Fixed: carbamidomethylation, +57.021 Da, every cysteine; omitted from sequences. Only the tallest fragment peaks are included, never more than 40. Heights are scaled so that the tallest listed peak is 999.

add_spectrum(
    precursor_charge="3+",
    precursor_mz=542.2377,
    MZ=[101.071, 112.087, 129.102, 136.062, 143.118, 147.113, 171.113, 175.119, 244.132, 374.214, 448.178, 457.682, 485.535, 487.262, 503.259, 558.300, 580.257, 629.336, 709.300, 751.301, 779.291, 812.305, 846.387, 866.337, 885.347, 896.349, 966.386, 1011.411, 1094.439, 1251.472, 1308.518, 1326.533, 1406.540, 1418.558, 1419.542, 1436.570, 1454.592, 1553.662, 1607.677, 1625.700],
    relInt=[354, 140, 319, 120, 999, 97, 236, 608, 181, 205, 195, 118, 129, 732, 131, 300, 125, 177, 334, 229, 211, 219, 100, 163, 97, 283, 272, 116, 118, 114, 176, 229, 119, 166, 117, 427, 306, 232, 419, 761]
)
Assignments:
m/z 175.12: y1 +R
m/z 374.21: y3 +AQ
m/z 503.26: y4 +E
m/z 1326.53: y12
m/z 1454.59: y13 +Q
m/z 485.54: y13^3
m/z 1553.66: y14 +V
m/z 171.11: b2 +AV
m/z 779.29: b8
m/z 866.34: b9 +S
m/z 1308.52: y12-18
m/z 1436.57: y13-18
m/z 143.12: a2
m/z 751.30: a8
m/z 101.07: immonium Q
m/z 112.09: immonium R-17
Match: AVQAQGGESQQEAQR with a calcium ion in place of two protons (+37.947 Da) (unlocalised)
Est. probability: 90%
Source protein: Nuclear mitotic apparatus protein 1 (NUMA1, Q14980); Location: 1574-1588; Organism: Homo sapiens; Precursor neutral mass: 1623.691 Da

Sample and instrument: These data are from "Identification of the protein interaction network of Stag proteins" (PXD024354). Sample: Homo sapiens. Conditions of this sample: strain: HCT116 RAD21-mAID-mClover OsTIR1; material: chromatin-bound protein immunoprecipitate. enzyme=trypsin. Acquired on Q Exactive. Charge deconvolution was applied to those fragments whose charge was readable.